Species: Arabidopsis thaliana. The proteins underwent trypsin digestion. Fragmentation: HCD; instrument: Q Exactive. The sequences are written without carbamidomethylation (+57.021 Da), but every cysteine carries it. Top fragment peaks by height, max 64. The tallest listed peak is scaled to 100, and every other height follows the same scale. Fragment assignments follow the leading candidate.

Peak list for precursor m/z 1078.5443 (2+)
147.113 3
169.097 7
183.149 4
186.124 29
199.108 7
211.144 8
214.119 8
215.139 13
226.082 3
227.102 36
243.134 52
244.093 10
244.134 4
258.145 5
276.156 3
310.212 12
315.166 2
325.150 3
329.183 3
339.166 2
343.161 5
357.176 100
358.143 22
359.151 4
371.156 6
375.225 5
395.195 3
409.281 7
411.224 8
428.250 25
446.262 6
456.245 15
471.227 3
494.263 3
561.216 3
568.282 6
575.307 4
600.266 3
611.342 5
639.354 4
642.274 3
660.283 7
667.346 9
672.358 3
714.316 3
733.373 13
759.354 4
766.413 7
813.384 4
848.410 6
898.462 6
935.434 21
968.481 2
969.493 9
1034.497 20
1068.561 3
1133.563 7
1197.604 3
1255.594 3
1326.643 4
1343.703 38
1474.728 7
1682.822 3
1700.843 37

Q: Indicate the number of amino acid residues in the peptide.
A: Residue count: 20.

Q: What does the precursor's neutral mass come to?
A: That works out to 2155.074 Da: (m/z − 1.00728) × 2.

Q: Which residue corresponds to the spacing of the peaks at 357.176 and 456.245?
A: Observed 99.069, residue mass 99.068, matched to valine (V).

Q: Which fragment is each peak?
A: 147.11 y_1 +K, 276.16 y_2 +E, 375.23 y_3 +V, 446.26 y_4 +A, 575.31 y_5 +E, 733.37 y_7 +SA, 848.41 y_8 +D, 935.43 y_9 +S, 1034.50 y_10 +V, 1133.56 y_11 +V, 1343.70 y_13 +PL, 672.36 y_13++, 1700.84 y_16 +PEM, 243.13 b_2 +IE, 357.18 b_3 +N, 456.25 b_4 +V, 813.38 b_7 +PEM, 258.15 y_2-H2O, 428.25 y_4-H2O, 1682.82 y_16-H2O, 339.17 b_3-H2O, 215.14 a_2, 329.18 a_3, 183.15 PL-CO internal, 186.12 NV-CO internal, 199.11 PE-CO internal, 211.14 PL internal, 214.12 NV internal, 226.08 EN-H2O internal, 227.10 PE internal, 244.09 EN internal, 310.21 PLV internal, 325.15 ENV-H2O internal, 343.16 ENV internal, 358.14 PEM internal, 409.28 PLVV internal, 471.23 EMPL internal, 568.28 PEMPL internal, 611.34 PLVVSD internal, 667.35 PEMPLV internal

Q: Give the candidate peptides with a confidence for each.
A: IENVPEMPLVVSDSAEAVEK, firm, 99%